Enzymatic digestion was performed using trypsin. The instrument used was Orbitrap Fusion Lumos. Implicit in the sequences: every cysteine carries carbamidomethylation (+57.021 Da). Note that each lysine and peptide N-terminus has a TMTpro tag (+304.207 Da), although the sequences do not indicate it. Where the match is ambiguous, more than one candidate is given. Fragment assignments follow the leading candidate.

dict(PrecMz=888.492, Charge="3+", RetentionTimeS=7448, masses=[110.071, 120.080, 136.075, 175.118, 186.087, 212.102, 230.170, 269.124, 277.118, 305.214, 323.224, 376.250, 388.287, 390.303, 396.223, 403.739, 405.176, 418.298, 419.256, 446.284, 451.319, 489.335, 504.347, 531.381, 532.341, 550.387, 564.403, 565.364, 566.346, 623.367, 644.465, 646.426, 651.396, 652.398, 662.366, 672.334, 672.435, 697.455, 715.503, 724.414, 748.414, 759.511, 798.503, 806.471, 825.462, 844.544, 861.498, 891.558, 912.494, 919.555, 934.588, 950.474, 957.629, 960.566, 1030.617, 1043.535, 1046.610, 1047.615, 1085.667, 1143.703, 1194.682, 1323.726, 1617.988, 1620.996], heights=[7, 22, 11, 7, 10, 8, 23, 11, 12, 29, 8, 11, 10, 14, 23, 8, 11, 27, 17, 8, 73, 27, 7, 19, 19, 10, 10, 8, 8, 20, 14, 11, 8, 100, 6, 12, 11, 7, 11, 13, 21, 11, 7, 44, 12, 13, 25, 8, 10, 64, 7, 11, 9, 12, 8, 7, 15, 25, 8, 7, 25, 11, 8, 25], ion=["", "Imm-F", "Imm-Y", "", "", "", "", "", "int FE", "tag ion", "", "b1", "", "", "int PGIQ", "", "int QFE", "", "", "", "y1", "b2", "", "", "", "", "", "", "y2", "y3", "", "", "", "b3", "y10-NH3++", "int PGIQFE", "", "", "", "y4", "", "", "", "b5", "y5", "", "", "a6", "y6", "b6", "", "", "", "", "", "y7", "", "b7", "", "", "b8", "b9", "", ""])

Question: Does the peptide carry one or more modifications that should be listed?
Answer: No modifications to list.

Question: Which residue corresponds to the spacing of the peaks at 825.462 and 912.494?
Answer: The gap comes to 87.032. The residue that fits is serine (S), residue mass 87.032.

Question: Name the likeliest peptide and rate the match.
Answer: ALYPGIQFEIIAMSTTGDK (prob. 99%)

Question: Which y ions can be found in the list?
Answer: y1, y2, y3, y4, y5, y6 and y7.

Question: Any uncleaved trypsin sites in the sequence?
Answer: None.

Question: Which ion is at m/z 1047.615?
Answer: What appears at m/z 1047.615 is b7, namely the first 7 residues (ALYPGIQ), charge 1+.